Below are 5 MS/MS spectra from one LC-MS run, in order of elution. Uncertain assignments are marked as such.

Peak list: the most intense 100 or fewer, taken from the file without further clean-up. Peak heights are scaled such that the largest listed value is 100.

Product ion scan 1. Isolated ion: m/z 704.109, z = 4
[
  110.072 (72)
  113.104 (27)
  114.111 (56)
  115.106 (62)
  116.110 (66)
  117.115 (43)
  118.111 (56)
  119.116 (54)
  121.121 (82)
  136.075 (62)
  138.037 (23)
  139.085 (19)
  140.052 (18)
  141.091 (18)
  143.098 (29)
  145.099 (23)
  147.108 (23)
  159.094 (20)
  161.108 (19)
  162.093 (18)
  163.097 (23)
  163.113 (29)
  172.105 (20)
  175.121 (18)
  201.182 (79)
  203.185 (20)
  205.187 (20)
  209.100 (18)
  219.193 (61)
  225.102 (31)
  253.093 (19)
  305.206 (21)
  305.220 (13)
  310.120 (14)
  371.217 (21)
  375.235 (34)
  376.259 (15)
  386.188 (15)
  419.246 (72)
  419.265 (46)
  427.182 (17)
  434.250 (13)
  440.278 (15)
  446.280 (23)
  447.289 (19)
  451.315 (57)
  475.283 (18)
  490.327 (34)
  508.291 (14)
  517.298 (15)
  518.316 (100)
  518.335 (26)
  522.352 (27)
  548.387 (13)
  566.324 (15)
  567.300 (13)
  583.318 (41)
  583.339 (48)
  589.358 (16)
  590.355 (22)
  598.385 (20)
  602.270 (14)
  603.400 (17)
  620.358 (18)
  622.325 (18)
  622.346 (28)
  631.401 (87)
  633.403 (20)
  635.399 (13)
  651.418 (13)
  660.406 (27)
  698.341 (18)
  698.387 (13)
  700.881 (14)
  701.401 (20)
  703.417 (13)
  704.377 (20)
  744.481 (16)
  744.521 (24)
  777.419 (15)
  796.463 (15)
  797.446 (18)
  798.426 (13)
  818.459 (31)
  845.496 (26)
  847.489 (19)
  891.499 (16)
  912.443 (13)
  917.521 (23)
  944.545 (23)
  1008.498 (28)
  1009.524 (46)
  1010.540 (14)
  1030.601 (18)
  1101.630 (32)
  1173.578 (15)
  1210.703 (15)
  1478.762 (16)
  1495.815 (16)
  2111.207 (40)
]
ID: (+304.21)-NVIIWGNHSSTQYPDVN(+0.98)HATVR (45%)
Peak assignments: 110.072 -> imm H; 113.104 -> reporter; 114.111 -> reporter; 115.106 -> reporter; 116.110 -> reporter; 117.115 -> reporter; 118.111 -> reporter; 119.116 -> reporter; 121.121 -> reporter; 136.075 -> imm Y; 159.094 -> imm W; 175.121 -> y1; 375.235 -> y3; 419.246 -> b1; 427.182 -> int PDVN(+0.98); 446.280 -> y4; 490.327 -> a2; 518.316 -> b2; 583.339 -> y5; 603.400 -> a3; 631.401 -> b3; 744.481 -> b4; 912.443 -> y8; 1009.524 -> y9; 1101.630 -> b7; 1495.815 -> b11-18

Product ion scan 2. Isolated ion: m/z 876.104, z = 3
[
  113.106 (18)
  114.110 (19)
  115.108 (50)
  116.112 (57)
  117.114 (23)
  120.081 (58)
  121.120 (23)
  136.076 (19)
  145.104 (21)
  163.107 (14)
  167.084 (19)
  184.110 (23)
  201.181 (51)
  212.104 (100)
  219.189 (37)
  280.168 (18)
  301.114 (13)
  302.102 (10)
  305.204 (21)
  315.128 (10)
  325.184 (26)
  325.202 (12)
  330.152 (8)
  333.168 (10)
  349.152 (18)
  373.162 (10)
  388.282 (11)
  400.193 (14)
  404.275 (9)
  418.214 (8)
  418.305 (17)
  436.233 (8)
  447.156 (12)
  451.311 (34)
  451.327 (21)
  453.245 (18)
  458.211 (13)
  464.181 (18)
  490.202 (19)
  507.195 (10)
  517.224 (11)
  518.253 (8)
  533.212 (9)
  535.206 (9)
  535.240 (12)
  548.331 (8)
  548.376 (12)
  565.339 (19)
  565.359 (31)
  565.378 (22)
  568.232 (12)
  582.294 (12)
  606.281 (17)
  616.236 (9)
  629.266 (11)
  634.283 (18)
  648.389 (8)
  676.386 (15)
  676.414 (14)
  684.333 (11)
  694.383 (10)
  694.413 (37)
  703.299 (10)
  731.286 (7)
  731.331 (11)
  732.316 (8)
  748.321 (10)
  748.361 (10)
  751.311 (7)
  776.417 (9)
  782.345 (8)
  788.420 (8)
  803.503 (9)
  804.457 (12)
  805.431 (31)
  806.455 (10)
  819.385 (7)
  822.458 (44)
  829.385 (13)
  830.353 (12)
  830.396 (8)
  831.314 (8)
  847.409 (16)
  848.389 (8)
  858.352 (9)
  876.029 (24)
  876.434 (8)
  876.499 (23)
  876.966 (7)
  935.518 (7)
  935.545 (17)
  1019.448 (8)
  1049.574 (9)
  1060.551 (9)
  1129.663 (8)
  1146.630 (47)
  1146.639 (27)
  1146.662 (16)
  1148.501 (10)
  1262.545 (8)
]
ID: YGQDAVNVGDEGGFAPNIQENK(+304.21) (99%)
Peak assignments: 113.106 -> reporter; 114.110 -> reporter; 115.108 -> reporter; 116.112 -> reporter; 117.114 -> reporter; 121.120 -> reporter; 136.076 -> imm Y; 301.114 -> int GQD; 315.128 -> int QDA; 349.152 -> b3; 447.156 -> b4-17; 451.311 -> y1; 453.245 -> int PNIQ; 464.181 -> b4; 535.206 -> b5; 548.331 -> y2-17; 565.359 -> y2; 634.283 -> b6; 676.386 -> y3-18; 694.413 -> y3; 731.286 -> b7-17; 748.321 -> b7; 804.457 -> y4-18; 805.431 -> y4-17; 822.458 -> y4; 829.385 -> b8-18; 830.353 -> b8-17; 830.396 -> b8-18 M+1; 847.409 -> b8; 935.545 -> y5; 1019.448 -> b10; 1049.574 -> y6; 1146.639 -> y7; 1148.501 -> b11; 1262.545 -> b13

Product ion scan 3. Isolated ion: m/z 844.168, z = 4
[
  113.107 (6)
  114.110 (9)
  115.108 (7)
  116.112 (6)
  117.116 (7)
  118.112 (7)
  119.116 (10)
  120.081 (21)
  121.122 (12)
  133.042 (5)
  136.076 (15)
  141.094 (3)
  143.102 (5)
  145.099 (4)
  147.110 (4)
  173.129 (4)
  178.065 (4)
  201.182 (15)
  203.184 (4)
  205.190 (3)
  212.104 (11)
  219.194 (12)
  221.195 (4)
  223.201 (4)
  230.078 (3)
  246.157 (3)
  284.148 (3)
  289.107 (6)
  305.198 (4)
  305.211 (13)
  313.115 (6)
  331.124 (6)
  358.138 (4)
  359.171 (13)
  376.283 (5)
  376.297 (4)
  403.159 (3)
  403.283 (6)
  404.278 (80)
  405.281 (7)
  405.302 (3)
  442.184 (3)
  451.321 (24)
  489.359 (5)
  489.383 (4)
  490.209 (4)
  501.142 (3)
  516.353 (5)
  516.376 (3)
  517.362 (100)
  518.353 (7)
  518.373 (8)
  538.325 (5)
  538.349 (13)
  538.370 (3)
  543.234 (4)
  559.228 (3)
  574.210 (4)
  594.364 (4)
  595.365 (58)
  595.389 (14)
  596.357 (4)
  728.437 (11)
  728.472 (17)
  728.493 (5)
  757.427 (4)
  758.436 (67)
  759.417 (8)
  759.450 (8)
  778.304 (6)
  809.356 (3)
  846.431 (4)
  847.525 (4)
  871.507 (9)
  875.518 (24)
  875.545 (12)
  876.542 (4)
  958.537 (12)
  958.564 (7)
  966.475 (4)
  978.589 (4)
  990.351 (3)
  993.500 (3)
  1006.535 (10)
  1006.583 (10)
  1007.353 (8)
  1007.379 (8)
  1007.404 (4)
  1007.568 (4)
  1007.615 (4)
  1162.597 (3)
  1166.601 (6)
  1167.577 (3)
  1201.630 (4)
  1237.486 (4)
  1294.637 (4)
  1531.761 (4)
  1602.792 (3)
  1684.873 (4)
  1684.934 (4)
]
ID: (+304.21)-VIPNFMC(+57.02)QGGDFTAGN(+0.98)GTGGESIYGSK(+304.21) (85%) or (+304.21)-VIPNFMC(+57.02)QGGDFTAGNGTGGESIYGSK(+304.21) with an M+1 precursor (10%)
Either deamidation, or the instrument picked a heavier isotope.
Peak assignments for the first candidate: 113.107 -> reporter; 114.110 -> reporter; 115.108 -> reporter; 116.112 -> reporter; 117.116 -> reporter; 118.112 -> reporter; 119.116 -> reporter; 121.122 -> reporter; 133.042 -> imm C(cam); 136.076 -> imm Y; 212.104 -> int PN; 230.078 -> int GGD; 305.211 -> whole tag; 331.124 -> int GN(+0.98)GT; 358.138 -> int QGGD; 359.171 -> int PNF; 376.283 -> a1; 404.278 -> b1; 405.281 -> b1 M+1; 451.321 -> y1; 490.209 -> int PNFM; 517.362 -> b2; 538.349 -> y2; 595.365 -> y3; 728.472 -> b4; 758.436 -> y4; 778.304 -> int PNFMC(+57.02)Q; 871.507 -> y5; 875.518 -> b5; 958.564 -> y6; 1006.583 -> b6; 1166.601 -> b7; 1201.630 -> y9; 1294.637 -> b8; 1531.761 -> y13; 1602.792 -> y14

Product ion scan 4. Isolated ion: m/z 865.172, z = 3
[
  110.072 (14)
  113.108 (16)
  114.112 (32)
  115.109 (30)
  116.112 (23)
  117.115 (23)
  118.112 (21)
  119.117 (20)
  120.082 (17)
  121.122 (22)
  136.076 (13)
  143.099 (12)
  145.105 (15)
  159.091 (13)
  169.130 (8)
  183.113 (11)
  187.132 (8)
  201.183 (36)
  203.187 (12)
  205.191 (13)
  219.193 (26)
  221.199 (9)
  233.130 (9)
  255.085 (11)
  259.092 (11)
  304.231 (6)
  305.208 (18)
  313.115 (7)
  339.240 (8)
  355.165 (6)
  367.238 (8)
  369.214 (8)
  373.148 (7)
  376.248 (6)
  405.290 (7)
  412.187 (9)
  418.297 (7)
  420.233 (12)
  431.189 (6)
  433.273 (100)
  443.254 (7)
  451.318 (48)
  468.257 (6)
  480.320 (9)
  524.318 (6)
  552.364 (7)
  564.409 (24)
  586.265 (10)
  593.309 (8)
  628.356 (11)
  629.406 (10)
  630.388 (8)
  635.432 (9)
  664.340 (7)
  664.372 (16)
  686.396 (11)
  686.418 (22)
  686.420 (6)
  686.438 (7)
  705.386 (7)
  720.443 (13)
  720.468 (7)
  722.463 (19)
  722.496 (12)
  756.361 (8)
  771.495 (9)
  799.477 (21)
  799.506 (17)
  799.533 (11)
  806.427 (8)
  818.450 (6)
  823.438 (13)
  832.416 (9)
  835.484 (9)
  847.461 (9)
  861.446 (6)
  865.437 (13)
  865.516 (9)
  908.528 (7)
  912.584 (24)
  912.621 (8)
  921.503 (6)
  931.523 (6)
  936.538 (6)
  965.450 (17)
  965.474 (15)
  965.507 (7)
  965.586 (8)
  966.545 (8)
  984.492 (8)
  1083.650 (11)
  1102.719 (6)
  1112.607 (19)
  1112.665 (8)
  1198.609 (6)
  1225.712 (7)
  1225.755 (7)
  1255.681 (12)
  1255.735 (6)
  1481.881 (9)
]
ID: (+304.21)-QPVGIIGNN(+0.98)GILFNESALK(+304.21) (85%)
Peak assignments: 113.108 -> reporter; 114.112 -> reporter; 115.109 -> reporter; 116.112 -> reporter; 117.115 -> reporter; 118.112 -> reporter; 119.117 -> reporter; 121.122 -> reporter; 433.273 -> b1; 451.318 -> y1; 480.320 -> int PVGII; 564.409 -> y2; 629.406 -> b3; 635.432 -> y3; 686.418 -> b4; 722.463 -> y4; 799.506 -> b5; 912.584 -> b6; 1083.650 -> b8; 1112.607 -> y7; 1225.712 -> y8; 1255.681 -> b10; 1481.881 -> b12

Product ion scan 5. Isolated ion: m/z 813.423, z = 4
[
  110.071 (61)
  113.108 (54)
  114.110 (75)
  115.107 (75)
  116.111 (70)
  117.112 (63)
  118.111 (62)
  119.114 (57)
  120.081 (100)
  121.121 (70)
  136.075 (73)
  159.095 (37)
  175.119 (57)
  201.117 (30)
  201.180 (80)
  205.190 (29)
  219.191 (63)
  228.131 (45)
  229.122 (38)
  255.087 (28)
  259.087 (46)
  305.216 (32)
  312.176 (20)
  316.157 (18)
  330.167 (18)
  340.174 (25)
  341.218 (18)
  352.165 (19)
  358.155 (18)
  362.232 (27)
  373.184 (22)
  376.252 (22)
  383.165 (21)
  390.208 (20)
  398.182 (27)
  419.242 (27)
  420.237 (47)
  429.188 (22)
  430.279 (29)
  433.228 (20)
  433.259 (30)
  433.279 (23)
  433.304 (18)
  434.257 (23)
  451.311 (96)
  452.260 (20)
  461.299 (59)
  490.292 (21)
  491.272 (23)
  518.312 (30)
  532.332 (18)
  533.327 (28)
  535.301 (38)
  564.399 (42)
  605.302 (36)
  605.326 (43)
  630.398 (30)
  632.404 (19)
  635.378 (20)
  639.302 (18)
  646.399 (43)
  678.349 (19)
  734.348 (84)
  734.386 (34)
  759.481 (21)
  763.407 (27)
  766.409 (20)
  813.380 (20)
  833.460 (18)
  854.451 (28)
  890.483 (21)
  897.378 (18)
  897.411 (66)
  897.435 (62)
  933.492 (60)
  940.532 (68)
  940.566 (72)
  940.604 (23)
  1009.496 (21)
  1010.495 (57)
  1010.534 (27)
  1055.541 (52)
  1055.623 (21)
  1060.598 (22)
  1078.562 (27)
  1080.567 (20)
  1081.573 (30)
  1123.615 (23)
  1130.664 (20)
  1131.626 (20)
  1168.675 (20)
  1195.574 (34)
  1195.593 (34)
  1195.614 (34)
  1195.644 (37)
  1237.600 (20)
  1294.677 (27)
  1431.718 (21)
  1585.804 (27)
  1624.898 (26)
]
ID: (+304.21)-QGN(+0.98)EYLINLIDSPGHVDFSSEVTAALR (65%) or (+304.21)-Q(+0.98)GNEYLINLIDSPGHVDFSSEVTAALR (30%)
Localization is not certain.
Peak assignments for the first candidate: 110.071 -> imm H; 113.108 -> reporter; 114.110 -> reporter; 115.107 -> reporter; 116.111 -> reporter; 117.112 -> reporter; 118.111 -> reporter; 119.114 -> reporter; 121.121 -> reporter; 136.075 -> imm Y; 175.119 -> y1; 305.216 -> whole tag; 330.167 -> int EVT; 341.218 -> int LIN; 352.165 -> int HVD; 430.279 -> y4; 433.279 -> b1; 490.292 -> b2; 605.326 -> b3; 630.398 -> y6; 734.348 -> b4; 897.435 -> b5; 933.492 -> y9; 1010.495 -> b6; 1055.541 -> y20-18^2+; 1080.567 -> y10; 1123.615 -> b7; 1195.593 -> y11; 1237.600 -> b20-18^2+; 1294.677 -> y12; 1431.718 -> y13; 1585.804 -> y15

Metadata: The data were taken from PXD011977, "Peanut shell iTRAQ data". The sample was prepared from Arachis hypogaea. Sample conditions: run type: fraction series; material: shell; extract: high-pH reversed-phase peptide fraction; itraq channels: mixed treatment conditions. Digestion was done with trypsin. Measured on TripleTOF 5600.